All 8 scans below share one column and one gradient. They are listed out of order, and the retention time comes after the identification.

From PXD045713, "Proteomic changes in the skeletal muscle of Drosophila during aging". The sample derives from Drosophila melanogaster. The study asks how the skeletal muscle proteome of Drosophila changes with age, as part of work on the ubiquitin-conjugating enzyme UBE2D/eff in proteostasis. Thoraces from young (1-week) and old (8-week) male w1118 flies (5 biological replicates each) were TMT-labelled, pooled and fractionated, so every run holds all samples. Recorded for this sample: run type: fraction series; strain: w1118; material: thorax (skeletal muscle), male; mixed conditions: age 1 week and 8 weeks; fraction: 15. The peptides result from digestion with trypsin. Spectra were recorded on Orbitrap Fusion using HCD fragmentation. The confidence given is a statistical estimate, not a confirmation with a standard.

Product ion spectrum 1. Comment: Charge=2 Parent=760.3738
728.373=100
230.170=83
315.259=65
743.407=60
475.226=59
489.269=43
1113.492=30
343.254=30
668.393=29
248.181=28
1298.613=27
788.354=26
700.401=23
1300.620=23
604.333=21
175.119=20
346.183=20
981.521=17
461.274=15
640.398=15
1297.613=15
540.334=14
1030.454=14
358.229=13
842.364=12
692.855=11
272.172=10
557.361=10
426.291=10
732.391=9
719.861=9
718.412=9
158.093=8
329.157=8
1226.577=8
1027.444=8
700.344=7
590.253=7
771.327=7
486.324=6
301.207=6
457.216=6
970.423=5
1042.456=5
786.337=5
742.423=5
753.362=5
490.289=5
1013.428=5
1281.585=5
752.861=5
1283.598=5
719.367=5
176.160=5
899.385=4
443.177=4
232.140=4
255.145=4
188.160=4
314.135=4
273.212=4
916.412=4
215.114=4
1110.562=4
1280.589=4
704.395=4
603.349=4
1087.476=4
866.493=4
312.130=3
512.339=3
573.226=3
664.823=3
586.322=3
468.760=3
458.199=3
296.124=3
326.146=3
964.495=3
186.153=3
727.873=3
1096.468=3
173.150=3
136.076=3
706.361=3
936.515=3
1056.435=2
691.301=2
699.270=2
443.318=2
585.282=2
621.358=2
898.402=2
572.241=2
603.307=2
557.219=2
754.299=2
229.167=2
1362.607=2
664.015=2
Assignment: (tmt)-IM(ox)NQPTDENGR (99%)
Labelled peaks:
158.09,y1-NH3+
175.12,y1+
215.11,y2-NH3+
230.17,whole tag
232.14,y2+
296.12,int(PTD-H2O)
314.14,int(PTD)
315.26,a1+
329.16,y3-NH3+
343.25,b1+
346.18,y3+
426.29,b2-CH4SO+
443.18,int(PTDE)
457.22,y4-H2O+
458.20,y4-NH3+
475.23,y4+
490.29,b2+
540.33,b3-CH4SO+
557.22,int(PTDEN)
572.24,y5-H2O+
573.23,y5-NH3+
586.32,b3-H2O+
590.25,y5+
604.33,b3+
668.39,b4-CH4SO+
691.30,y6+
704.40,a4+
728.37,p-CH4SO++
732.39,b4+
771.33,y7-NH3+
788.35,y7+
866.49,b6-CH4SO+
898.40,y8-H2O+
899.39,y8-NH3+
916.41,y8+
981.52,b7-CH4SO+
1013.43,y9-NH3+
1030.45,y9+
1110.56,b8-CH4SO+
1113.49,y10-CH4SO+
Retention time: 28.5 min

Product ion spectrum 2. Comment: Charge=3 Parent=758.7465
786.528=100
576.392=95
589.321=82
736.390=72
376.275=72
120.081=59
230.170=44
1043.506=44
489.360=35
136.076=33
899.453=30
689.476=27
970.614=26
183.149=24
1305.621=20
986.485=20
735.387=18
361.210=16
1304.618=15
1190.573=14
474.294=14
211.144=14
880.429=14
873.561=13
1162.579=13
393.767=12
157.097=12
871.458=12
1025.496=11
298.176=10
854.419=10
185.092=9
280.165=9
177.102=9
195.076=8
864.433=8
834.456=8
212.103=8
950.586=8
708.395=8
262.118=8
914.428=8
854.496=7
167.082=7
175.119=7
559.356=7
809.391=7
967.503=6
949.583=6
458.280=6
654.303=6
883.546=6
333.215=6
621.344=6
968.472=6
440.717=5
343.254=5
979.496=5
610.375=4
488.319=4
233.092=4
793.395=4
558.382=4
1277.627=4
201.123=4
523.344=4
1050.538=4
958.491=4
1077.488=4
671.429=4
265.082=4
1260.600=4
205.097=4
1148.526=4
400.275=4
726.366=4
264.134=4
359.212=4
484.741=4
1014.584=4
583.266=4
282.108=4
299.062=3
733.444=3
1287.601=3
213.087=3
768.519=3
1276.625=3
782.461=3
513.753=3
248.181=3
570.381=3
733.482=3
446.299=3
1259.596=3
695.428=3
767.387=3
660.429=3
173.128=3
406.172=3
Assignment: (tmt)-MLDFYSGFNPSPLSIK(tmt) (99%)
Labelled peaks:
120.08,immonium F
136.08,immonium Y
157.10,int(PS-CO)
167.08,int(PS-H2O)
173.13,int(LS-CO)
177.10,int(GF-CO)
183.15,int(PL-CO)
185.09,int(PS)
201.12,int(LS)
205.10,int(GF)
211.14,int(PL)
212.10,int(NP)
230.17,whole tag
262.12,int(FN)
280.17,int(SPL-H2O)
298.18,int(SPL)
333.22,a1+
361.21,b1+
376.28,y1+
393.77,y5++
406.17,int(SGFN)
446.30,a2+
474.29,b2+
489.36,y2+
558.38,y3-H2O+
576.39,y3+
589.32,b3+
689.48,y4+
708.40,a4+
736.39,b4+
768.52,y5-H2O+
786.53,y5+
834.46,y13-H2O++
871.46,a5+
873.56,y6+
899.45,b5+
958.49,a6+
968.47,b6-H2O+
970.61,y7+
986.49,b6+
1025.50,b7-H2O+
1043.51,b7+
1162.58,a8+
1190.57,b8+
1276.63,a9+
1277.63,a9+ M+1
1287.60,b9-NH3+
1304.62,b9+
1305.62,b9+ M+1
Probable second peptide in the scan: (tmt)-FYEGMGYAFQPFSFK(tmt) (3+, m/z 759.72): y2+ 523.34, y3+ 610.38, b4+ 726.37, y5+ 854.50, b6+ 914.43, b7+ 1077.49, b8+ 1148.53
Retention time: 132.6 min

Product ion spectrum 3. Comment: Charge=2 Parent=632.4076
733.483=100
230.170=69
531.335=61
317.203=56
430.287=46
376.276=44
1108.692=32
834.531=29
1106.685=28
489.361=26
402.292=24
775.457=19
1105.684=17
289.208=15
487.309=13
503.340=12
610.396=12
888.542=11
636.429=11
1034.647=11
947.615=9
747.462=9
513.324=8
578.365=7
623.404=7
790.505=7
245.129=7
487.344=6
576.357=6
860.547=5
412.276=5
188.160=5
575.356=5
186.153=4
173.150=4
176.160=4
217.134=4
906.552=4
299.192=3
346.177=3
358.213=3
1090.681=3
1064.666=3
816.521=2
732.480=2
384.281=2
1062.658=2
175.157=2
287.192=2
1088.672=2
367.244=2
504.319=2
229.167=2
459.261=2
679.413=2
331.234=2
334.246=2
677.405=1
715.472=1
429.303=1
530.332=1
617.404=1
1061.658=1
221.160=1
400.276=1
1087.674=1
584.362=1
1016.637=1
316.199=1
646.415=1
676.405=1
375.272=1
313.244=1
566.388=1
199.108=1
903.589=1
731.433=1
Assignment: (tmt)-SITPFLK(tmt) (99%)
Labelled peaks:
199.11,int(TP)
217.13,int(PF-CO)
230.17,whole tag
245.13,int(PF)
289.21,a1+
317.20,b1+
346.18,int(TPF)
358.21,int(PFL)
367.24,y4++
376.28,y1+
402.29,a2+
412.28,b2-H2O+
430.29,b2+
459.26,int(ITPF)
489.36,y2+
503.34,a3+
513.32,b3-H2O+
531.34,b3+
623.40,p-H2O++
636.43,y3+
715.47,y4-H2O+
733.48,y4+
747.46,a5+
775.46,b5+
816.52,y5-H2O+
834.53,y5+
860.55,a6+
888.54,b6+
947.62,y6+
Retention time: 77.6 min

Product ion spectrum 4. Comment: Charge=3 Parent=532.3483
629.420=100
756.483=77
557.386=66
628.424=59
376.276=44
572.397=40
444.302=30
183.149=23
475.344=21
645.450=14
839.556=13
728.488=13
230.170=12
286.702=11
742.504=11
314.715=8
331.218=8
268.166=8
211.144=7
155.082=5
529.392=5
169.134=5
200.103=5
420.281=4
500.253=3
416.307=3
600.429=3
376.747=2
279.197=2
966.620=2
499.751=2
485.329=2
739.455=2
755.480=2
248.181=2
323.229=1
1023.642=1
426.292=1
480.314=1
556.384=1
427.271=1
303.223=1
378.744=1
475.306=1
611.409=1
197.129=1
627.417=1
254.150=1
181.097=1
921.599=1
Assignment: (tmt)-TLLAQPLGPVK(tmt) (99%)
Labelled peaks:
155.08,int(GP)
169.13,int(PV-CO)
183.15,int(PL-CO)
197.13,int(PV)
200.10,int(AQ)
211.14,int(PL)
230.17,whole tag
254.15,int(GPV)
268.17,int(PLG)
286.70,y3++
303.22,a1+
331.22,b1+
376.28,y1+
416.31,a2+
420.28,y6++
426.29,b2-H2O+
444.30,b2+
475.34,y2+
529.39,a3+
557.39,b3+
572.40,y3+
600.43,a4+
611.41,y4-H2O+
628.42,b4+
629.42,y4+
728.49,a5+
739.46,b5-NH3+
742.50,y5+
756.48,b5+
839.56,y6+
966.62,b7+
1023.64,b8+
Retention time: 84.4 min

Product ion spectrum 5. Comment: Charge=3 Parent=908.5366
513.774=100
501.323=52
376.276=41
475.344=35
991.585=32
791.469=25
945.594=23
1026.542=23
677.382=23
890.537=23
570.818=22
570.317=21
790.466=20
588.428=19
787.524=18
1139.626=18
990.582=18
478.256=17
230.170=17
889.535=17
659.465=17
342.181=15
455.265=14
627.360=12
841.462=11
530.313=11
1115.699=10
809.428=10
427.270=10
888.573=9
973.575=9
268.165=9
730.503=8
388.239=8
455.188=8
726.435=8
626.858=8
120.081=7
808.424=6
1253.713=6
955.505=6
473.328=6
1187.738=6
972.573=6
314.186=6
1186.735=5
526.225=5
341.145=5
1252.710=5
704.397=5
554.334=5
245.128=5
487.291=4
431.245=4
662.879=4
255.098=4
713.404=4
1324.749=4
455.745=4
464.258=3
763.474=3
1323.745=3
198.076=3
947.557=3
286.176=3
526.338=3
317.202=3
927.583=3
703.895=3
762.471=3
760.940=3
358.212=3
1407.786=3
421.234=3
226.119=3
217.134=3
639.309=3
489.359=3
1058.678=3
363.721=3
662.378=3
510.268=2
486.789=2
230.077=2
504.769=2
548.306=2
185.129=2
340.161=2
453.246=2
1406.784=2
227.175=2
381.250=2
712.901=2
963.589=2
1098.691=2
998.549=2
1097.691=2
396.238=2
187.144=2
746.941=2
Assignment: (tmt)-SALPQDNALLATLAGLGTGAAIVK(tmt) (90%)
Labelled peaks:
230.17,whole tag
268.17,int(LAT-H2O)
286.18,int(LAT)
317.20,b1+
341.15,int(PQD)
376.28,y1+
388.24,b2+
455.19,int(PQDN)
473.33,a3+
475.34,y2+
501.32,b3+
526.23,int(PQDNA)
588.43,y3+
639.31,int(PQDNAL)
659.47,y4+
726.44,b5+
730.50,y5+
787.52,y6+
841.46,b6+
888.57,y7+
927.58,y8-H2O+
945.59,y8+
955.51,b7+
990.58,y19-H2O++
998.55,a8+
1026.54,b8+
1058.68,y9+
1097.69,y10-H2O+
1098.69,y10-H2O+ M+1
1115.70,y10+
1139.63,b9+
1186.74,y11+
1187.74,y11+ M+1
1252.71,b10+
1253.71,b10+ M+1
1323.75,b11+
1324.75,b11+ M+1
1406.78,b12-H2O+
1407.79,b12-H2O+ M+1
Retention time: 142.8 min

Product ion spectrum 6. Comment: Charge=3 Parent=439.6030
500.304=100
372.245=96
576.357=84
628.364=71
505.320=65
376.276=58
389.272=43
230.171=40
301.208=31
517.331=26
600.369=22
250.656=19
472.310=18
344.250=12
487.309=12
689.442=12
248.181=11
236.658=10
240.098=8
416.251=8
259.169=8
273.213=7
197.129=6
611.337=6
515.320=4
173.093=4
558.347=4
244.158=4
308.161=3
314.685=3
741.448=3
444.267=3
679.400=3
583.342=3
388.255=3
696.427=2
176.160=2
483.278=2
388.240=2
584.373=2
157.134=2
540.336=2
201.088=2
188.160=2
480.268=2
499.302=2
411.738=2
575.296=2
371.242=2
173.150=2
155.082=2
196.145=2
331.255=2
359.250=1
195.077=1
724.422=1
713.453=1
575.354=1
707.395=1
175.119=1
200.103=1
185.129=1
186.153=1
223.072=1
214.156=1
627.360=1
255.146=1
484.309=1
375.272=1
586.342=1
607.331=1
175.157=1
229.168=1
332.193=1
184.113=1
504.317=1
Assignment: (tmt)-AAQQLAEK(tmt) (99%)
Labelled peaks:
157.13,int(LA-CO)
173.09,int(AE-CO)
185.13,int(LA)
200.10,int(AQ)
201.09,int(AE)
230.17,whole tag
244.16,y2-H2O++
273.21,a1+
301.21,b1+
344.25,a2+
359.25,y1-NH3+
372.25,b2+
376.28,y1+
472.31,a3+
483.28,b3-NH3+
487.31,y2-H2O+
500.30,b3+
505.32,y2+
558.35,y3-H2O+
576.36,y3+
600.37,a4+
611.34,b4-NH3+
628.36,b4+
689.44,y4+
713.45,a5+
724.42,b5-NH3+
741.45,b5+
Retention time: 34.9 min

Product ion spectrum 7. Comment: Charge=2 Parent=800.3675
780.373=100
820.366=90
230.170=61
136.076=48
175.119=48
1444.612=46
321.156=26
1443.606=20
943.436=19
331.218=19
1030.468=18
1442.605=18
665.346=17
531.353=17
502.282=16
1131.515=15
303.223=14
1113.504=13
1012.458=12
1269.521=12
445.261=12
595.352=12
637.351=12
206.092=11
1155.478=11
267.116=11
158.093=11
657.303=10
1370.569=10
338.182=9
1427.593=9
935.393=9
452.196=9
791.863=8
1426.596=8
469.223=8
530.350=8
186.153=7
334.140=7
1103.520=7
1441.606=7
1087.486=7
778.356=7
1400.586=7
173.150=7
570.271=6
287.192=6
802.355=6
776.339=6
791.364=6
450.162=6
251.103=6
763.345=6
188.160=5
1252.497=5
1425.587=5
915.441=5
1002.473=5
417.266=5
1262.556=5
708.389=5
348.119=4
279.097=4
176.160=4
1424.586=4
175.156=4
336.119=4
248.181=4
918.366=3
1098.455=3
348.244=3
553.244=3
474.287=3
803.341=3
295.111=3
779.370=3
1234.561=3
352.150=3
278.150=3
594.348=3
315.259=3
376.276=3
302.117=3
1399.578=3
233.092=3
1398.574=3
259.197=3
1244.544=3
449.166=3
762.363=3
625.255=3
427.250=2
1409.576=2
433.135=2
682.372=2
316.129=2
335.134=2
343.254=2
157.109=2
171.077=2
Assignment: (tmt)-TNGYDYSTMYR (99%)
Labelled peaks:
136.08,immonium Y
157.11,y1-H2O+
158.09,y1-NH3+
175.12,y1+
230.17,whole tag
233.09,int(YS-H2O)
251.10,int(YS)
267.12,int(MY-CO)
279.10,int(YD)
295.11,int(MY)
303.22,a1+
321.16,y2-NH3+
331.22,b1+
334.14,int(YST-H2O)
335.13,int(NGY)
336.12,int(GYD)
338.18,y2+
352.15,int(YST)
417.27,a2+
427.25,b2-H2O+
445.26,b2+
450.16,int(NGYD)
452.20,y3-NH3+
469.22,y3+
474.29,a3+
502.28,b3+
553.24,y4-NH3+
570.27,y4+
637.35,a4+
657.30,y5+
665.35,b4+
762.36,b5-H2O+
763.35,b5-NH3+
780.37,b5+
791.36,p-H2O++
791.86,p-NH3++
802.36,y6-H2O+
803.34,y6-NH3+
820.37,y6+
915.44,a6+
918.37,y7-NH3+
935.39,y7+
943.44,b6+
1002.47,a7+
1012.46,b7-H2O+
1030.47,b7+
1098.46,y8+
1103.52,a8+
1113.50,b8-H2O+
1131.52,b8+
1155.48,y9+
1234.56,a9+
1244.54,b9-H2O+
1252.50,y10-NH3+
1262.56,b9+
1269.52,y10+
Retention time: 38.9 min

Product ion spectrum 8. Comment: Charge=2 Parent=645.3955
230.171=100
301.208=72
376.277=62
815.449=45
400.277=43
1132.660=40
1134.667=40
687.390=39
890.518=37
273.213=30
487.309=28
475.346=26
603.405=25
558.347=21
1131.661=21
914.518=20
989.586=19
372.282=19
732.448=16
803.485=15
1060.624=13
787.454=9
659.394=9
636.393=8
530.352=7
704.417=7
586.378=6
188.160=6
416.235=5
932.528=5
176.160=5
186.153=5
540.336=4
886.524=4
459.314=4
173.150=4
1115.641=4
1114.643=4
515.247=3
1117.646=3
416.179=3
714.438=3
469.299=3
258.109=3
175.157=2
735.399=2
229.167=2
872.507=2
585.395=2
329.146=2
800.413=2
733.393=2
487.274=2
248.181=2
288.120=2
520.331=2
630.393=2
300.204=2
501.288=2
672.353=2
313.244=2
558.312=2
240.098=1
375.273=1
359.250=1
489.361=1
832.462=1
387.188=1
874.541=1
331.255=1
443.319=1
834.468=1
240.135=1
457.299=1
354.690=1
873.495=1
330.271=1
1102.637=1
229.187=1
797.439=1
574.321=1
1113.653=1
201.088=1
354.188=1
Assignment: (tmt)-AVSAEQVK(tmt) (99%)
Labelled peaks:
201.09,int(AE)
230.17,whole tag
240.10,int(EQ-H2O)
258.11,int(EQ)
273.21,a1+
288.12,int(SAE)
301.21,b1+
329.15,int(AEQ)
359.25,y1-NH3+
372.28,a2+
376.28,y1+
387.19,int(VSAE)
400.28,b2+
416.18,int(SAEQ)
459.31,a3+
469.30,b3-H2O+
475.35,y2+
487.31,b3+
530.35,a4+
540.34,b4-H2O+
558.35,b4+
585.40,y3-H2O+
586.38,y3-NH3+
603.41,y3+
636.39,p-H2O++
659.39,a5+
687.39,b5+
714.44,y4-H2O+
732.45,y4+
787.45,a6+
797.44,b6-H2O+
803.49,y5+
815.45,b6+
872.51,y6-H2O+
873.50,y6-NH3+
886.52,a7+
890.52,y6+
914.52,b7+
989.59,y7+
Retention time: 34.4 min